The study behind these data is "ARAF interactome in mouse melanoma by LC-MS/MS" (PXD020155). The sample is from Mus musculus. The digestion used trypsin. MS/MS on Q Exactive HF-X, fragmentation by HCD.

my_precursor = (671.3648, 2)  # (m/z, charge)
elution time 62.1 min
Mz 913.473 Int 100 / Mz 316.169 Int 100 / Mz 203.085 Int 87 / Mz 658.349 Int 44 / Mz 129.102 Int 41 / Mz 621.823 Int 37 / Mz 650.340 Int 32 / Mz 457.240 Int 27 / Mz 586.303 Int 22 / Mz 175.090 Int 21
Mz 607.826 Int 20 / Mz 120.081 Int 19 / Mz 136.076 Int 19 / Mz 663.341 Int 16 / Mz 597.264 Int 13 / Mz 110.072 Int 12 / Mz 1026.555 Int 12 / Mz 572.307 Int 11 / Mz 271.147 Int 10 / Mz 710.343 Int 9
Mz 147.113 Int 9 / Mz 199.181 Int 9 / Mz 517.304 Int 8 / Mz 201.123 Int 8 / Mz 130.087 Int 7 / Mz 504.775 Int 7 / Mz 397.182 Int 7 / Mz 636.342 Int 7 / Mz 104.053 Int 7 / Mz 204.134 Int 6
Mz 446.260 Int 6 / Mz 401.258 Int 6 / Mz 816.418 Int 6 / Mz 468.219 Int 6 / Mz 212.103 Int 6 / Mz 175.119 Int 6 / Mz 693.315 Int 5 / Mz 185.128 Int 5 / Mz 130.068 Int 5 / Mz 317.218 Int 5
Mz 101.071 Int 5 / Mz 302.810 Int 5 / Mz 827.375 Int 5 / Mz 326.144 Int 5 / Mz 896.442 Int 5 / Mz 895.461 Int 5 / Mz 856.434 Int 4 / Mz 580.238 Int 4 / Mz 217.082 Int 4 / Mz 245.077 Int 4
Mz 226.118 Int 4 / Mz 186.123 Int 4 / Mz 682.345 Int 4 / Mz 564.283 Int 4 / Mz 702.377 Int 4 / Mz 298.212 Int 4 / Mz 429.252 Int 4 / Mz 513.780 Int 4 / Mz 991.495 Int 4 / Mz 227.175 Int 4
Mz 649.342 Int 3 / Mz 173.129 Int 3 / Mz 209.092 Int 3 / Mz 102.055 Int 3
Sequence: MALLPNNAAELGK, 0.99
Formula: C58H100N16O18S
Precursor mass error: +2.1 ppm
Explained intensity: 60%
Bond coverage: 9 of 12
Observed mass: 1340.715 Da
Residues whose order the peaks leave open: M1-A2, N7-A9
What each peak is: y1 (147.113), y2 (204.134), y3 (317.218), y4 (446.260), y7 (702.377), y8 (816.418), y9 (913.473), y9(2+) (457.240), y10 (1026.555), y10(2+) (513.780), b2 (203.085), b3 (316.169), b4 (429.252), y1-18 (129.102), y1-17 (130.087), y2-18 (186.123), y9-18 (895.461), y9-17 (896.442), y10-18(2+) (504.775), a2 (175.090), a4 (401.258), internal-AL (185.128), internal-LL-28 (199.181), internal-PN (212.103), internal-LL (227.175), internal-ALL (298.212), internal-PNN (326.144), internal-PNNA (397.182), internal-PNNAA (468.219), internal-PNNAAE (597.264), Imm-E (102.055), Imm-M (104.053)